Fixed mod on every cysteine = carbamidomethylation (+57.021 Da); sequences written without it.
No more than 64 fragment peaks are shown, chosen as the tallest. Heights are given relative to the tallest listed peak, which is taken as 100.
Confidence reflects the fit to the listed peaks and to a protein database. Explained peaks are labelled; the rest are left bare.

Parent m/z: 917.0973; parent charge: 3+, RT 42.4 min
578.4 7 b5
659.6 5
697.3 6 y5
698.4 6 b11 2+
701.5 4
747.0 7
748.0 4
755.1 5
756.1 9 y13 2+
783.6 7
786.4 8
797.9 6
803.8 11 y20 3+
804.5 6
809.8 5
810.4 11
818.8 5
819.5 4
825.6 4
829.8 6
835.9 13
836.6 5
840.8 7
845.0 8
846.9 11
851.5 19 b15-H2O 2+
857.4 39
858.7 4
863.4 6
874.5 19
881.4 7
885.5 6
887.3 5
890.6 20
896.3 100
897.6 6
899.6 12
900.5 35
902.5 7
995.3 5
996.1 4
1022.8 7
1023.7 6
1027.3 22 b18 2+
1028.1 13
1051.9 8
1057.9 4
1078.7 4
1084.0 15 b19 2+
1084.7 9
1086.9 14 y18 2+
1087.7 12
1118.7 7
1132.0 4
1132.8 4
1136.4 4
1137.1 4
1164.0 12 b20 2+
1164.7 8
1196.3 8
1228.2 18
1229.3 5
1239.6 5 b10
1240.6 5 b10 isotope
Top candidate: LVEHVKEECDRLGPGM(+15.99)ADICKNY [95%]; else LVEHVKEECDRLGP(+15.99)GMADICKNY [5%]
The site of the modification is ambiguous.
Chemical formula: C115H185N33O39S3
Monoisotopic mass: 2748.2670 Da
Intensity explained: 20%
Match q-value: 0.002
From protein: Prosaposin (PSAP, P07602)
Position in protein: 222-244
Precursor neutral mass: 2748.270 Da
Specificity: one end was not made by the enzyme
Residues whose order the peaks leave open: L1-E3, H4-V5, K6-D10, L12-D18, K21-Y23

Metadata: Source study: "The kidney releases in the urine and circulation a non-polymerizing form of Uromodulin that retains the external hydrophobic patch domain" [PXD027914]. In terms of species, the sample is from Homo sapiens. Conditions of this sample: method: Orbitrap Fusion Lumos, chymotrypsin digest, CID. Protein digestion was performed with chymotrypsin. Fragmentation type: CID. Fragment masses are of low resolution, good to about 0.5 m/z.